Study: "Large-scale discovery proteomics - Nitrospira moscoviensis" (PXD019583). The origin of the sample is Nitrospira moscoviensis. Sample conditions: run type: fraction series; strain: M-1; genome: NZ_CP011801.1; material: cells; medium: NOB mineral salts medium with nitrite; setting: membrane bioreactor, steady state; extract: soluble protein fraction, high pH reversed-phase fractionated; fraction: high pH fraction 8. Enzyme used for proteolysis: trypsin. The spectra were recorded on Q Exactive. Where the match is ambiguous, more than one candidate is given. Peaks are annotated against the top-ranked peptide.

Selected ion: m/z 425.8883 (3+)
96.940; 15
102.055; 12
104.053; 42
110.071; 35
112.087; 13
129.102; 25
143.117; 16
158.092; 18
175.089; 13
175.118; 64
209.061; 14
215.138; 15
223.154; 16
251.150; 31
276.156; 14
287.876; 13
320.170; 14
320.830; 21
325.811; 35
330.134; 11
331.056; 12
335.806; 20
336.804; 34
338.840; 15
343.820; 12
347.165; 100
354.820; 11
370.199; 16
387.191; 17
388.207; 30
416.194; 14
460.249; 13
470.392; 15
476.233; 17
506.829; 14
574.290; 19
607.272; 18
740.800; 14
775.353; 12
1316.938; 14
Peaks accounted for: 110.071 [imm H], 112.087 [imm R-NH3], 158.092 [y1-NH3], 175.118 [y1], 223.154 [a2], 251.150 [b2], 347.165 [y3], 370.199 [b3-H2O], 388.207 [b3], 460.249 [y4], 574.290 [y6]
Assignment: LHHISNGGLGDR (99%)
Modified residues: none
Source protein: Acyloxyacyl hydrolase (NITMOv2_0088, A0A0K2G6P9)
Position in protein: 181-192
Order taken from the database: L1-H2, I4-N6, G10-D11